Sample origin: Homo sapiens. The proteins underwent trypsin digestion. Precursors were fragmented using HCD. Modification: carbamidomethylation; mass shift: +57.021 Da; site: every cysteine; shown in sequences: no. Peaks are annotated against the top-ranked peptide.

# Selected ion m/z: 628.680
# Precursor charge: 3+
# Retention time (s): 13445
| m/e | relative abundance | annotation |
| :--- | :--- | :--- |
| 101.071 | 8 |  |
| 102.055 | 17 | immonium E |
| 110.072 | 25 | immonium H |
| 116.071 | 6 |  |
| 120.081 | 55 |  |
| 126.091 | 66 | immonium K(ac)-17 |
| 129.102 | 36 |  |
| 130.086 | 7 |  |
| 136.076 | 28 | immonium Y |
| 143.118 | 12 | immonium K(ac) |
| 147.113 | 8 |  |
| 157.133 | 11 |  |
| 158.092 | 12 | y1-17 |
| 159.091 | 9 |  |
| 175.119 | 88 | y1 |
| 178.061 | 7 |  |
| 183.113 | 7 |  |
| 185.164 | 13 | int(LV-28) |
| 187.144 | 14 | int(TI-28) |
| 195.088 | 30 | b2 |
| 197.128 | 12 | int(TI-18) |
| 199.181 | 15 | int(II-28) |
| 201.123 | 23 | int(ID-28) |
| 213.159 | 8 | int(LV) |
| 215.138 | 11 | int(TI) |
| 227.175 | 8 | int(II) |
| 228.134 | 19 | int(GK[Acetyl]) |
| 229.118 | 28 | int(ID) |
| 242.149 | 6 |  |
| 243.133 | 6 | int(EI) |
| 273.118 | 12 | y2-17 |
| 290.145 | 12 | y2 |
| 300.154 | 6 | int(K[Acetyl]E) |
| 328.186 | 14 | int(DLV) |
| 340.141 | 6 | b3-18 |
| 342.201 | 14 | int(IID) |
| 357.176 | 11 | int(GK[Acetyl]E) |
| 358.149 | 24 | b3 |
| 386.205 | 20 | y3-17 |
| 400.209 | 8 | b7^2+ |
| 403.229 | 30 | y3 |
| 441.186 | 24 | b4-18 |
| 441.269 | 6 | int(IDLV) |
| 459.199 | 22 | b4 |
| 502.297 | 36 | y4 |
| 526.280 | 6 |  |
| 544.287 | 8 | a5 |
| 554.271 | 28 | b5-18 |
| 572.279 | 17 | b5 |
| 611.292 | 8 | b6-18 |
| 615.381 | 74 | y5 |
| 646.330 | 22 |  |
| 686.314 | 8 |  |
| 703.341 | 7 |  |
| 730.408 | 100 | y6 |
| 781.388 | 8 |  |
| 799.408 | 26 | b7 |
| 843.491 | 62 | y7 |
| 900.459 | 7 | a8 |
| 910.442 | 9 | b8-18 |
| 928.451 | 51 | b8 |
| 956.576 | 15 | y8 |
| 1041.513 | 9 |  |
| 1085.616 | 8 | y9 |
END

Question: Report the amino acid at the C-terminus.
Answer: Residue: arginine (R).

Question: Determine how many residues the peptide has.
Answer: 16 amino acid residues.

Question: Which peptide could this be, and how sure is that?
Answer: GHYTIGK[Acetyl]EIIDLVLDR
Confidence: 0.99

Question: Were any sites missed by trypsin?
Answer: Missed sites: 0.